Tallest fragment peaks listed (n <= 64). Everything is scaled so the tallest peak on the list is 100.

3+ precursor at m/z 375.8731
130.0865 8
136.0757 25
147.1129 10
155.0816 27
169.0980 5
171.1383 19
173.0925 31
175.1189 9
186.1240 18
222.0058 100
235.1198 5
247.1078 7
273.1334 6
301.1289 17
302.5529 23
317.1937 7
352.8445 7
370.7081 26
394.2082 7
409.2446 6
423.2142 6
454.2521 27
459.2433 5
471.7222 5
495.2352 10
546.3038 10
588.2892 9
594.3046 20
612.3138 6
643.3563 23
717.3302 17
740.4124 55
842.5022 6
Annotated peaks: [(147.1129, "y1"), (409.2446, "y3"), (546.3038, "y4"), (643.3563, "y5"), (740.4124, "y6"), (370.7081, "y6 2+"), (130.0865, "y1-NH3"), (173.0925, "a2"), (495.2352, "int. PPHY"), (594.3046, "int. PPHYV"), (136.0757, "Y immonium")]
Peptide candidates:
1) AEGKPPHYVK | 0.99
Calculated mass: 1124.5978 Da
Mass error: -0.3 ppm
Share of listed intensity explained: 40%
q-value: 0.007
Order not shown by the fragments: A1-K4, Y8-V9

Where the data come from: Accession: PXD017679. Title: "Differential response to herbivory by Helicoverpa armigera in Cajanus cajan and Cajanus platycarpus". The sample was sourced from Cajanus cajan. Leaf proteomes of pod borer susceptible Cajanus cajan and resistant wild relative Cajanus platycarpus are compared after Helicoverpa armigera herbivory. The design likely includes control and herbivore-fed leaves at time points such as 96 h. Sample conditions: material: leaf. Peptides were generated by digestion with trypsin. The peptides were measured on Q Exactive HF.